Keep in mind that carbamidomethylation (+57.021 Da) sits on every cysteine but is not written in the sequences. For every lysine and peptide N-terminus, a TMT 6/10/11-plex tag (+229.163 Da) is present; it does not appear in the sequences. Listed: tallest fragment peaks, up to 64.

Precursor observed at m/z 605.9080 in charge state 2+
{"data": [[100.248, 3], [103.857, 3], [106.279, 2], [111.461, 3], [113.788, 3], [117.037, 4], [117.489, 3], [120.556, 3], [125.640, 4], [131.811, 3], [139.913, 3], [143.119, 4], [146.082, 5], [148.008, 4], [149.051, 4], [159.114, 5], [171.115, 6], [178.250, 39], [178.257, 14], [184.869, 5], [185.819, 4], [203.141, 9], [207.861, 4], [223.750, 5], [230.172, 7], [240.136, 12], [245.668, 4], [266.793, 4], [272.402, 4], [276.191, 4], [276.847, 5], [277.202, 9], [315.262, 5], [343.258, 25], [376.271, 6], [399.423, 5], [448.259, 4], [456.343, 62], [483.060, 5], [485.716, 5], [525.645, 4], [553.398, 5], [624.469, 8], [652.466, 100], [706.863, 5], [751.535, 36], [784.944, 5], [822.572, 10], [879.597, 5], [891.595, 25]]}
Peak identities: 203.141 = y2, 343.258 = b1, 456.343 = b2, 553.398 = b3, 652.466 = b4, 751.535 = b5, 822.572 = b6, 891.595 = b7-H2O, 315.262 = a1, 624.469 = a4, 143.119 = internal VA-CO, 171.115 = internal VA, 230.172 = tag ion
Potential peptides:
  IIPVVASVAL (very high, 99%)
PTMs: only the fixed ones; Theoretical neutral mass: 1209.7900 Da; Explained intensity: 59%; Backbone bonds with an ion: 7 of 9; Observed mass: 1209.801 Da; Cleavage: one end was not made by the enzyme; Order not shown by the fragments: S7-V8, A9-L10

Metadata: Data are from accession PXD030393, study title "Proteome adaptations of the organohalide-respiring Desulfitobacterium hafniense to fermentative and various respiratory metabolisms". The sample was prepared from Desulfitobacterium hafniense DCB-2. Digestion: trypsin. Spectra from Orbitrap Fusion Lumos, fragmentation method HCD.